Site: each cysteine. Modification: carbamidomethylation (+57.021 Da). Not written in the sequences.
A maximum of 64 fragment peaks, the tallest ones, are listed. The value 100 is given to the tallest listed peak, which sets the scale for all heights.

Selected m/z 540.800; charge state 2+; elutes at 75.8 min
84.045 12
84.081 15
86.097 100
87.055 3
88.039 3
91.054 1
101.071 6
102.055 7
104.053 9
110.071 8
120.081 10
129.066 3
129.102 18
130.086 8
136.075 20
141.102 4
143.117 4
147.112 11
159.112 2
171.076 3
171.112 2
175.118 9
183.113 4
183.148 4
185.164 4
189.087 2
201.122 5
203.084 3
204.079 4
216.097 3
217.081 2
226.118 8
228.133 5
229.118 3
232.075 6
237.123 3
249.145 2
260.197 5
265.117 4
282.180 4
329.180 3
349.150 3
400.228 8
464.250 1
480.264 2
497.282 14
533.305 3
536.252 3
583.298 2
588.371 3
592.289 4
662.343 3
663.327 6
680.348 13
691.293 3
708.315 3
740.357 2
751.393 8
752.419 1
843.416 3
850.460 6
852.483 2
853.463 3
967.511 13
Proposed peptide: INTYTN(deam)LIK [more likely than not]; IN(deam)TYTNLIK [less likely]
Too few site-determining ions to place the modification firmly.
Neutral mass: 1079.585 Da
Assigned peaks, taking the likeliest candidate:
| m/z | ion |
|---|---|
| 84.081 | K-NH3 immonium |
| 86.097 | L/I immonium |
| 87.055 | N immonium |
| 129.102 | y1-H2O |
| 130.086 | y1-NH3 |
| 136.075 | Y immonium |
| 147.112 | y1 |
| 228.133 | b2 |
| 260.197 | y2 |
| 329.180 | b3 |
| 691.293 | b6-NH3 |
| 708.315 | b6 |
| 752.419 | y6 |
| 853.463 | y7 |
| 967.511 | y8 |

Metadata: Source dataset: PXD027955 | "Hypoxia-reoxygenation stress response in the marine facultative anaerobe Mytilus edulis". Sample: Mytilus edulis. Experimental condition: material: digestive gland mitochondria; extract: phosphoprotein enrichment; treatment: normoxic control. The protease here was trypsin. Source instrument: Q Exactive.